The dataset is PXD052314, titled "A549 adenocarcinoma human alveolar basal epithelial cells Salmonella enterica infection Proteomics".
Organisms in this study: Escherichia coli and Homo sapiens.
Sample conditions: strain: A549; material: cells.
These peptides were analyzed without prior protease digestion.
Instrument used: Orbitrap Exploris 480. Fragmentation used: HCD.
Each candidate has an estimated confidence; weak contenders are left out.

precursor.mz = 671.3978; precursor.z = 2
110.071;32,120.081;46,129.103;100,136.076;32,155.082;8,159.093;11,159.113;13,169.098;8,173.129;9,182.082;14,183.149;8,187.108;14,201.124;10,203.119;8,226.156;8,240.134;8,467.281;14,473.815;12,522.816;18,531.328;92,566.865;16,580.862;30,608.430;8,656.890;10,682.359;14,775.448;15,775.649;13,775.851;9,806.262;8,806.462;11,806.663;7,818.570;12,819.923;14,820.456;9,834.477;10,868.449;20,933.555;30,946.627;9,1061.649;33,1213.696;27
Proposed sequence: KPLRLPLQDVY - 99%
Modified residues: none | Mass error: -0.4 ppm | Backbone bonds with an ion: 7 of 10 | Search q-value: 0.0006
Ions assigned:
136.08: Y immonium
182.08: y1
226.16: b2
473.82: b8++
522.82: b9-NH3++
531.33: b9++
580.86: b10++
608.43: b5
818.57: b7
946.63: b8
1061.65: b9
1213.70: y10